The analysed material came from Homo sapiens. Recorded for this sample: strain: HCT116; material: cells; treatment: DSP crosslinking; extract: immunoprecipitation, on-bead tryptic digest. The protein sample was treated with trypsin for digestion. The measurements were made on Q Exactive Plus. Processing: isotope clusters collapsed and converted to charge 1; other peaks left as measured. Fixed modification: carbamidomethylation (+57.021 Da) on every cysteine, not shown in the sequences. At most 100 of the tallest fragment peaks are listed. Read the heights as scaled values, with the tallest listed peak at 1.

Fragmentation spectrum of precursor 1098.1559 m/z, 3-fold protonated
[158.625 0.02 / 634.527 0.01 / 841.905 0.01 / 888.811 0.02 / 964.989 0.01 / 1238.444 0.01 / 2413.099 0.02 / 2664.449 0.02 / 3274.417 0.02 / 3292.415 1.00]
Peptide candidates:
- DVTSETSCPTKDSSDDRQTWESSEILYR (confidence 0.60)
Precursor neutral mass: 3291.446 Da
Matched peaks:
y13++: 841.905
y20: 2413.099